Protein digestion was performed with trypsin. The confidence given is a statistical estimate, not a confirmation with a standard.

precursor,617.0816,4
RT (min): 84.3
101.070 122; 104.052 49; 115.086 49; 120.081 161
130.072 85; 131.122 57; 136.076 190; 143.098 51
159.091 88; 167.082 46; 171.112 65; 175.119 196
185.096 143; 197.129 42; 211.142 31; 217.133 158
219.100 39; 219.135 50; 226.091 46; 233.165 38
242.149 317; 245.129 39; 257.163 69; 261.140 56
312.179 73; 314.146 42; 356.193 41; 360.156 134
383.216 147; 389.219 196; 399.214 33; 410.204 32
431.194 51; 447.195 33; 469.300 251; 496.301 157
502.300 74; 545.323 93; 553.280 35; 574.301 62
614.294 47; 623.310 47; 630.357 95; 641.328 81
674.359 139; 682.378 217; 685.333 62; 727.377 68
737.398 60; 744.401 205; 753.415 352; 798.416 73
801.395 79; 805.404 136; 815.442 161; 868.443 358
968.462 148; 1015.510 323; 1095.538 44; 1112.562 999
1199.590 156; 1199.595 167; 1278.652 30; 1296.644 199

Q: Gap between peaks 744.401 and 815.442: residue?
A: The two peaks differ by 71.041; this matches alanine (A), residue mass 71.037.

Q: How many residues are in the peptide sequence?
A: A total of 22 residues.

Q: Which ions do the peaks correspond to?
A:
| m/z | ion |
|---|---|
| 175.119 | y1 +R |
| 312.179 | y2 +H |
| 383.216 | y3 +A |
| 496.301 | y4 +L |
| 682.378 | y5 +W |
| 753.415 | y6 +A |
| 868.443 | y7 +D |
| 1015.510 | y8 +F |
| 1112.562 | y9 +P |
| 1199.595 | y10 +S |
| 1296.644 | y11 +P |
| 242.149 | b2 +LQ |
| 389.219 | b3 +F |
| 502.300 | b4 +L |
| 630.357 | b5 +Q |
| 744.401 | b6 +N |
| 815.442 | b7 +A |
| 1095.538 | y9-NH3 |
| 727.377 | b6-NH3 |
| 798.416 | b7-NH3 |
| 171.112 | internal-IG |
| 211.142 | internal-IP |
| 217.133 | internal-PF-CO |
| 245.129 | internal-PF |
| 314.146 | internal-QNA |
| 356.193 | internal-LQN |
| 360.156 | internal-PFD |
| 431.194 | internal-PFDA |
| 101.070 | imm. Q |
| 120.081 | imm. F |
| 159.091 | imm. W |

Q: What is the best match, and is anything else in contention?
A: {"LQFLQNAIGAIPSPFDAWLAHR": "99%"}

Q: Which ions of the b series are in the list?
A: b2, b3, b4, b5, b6 and b7.

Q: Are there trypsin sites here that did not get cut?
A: None present.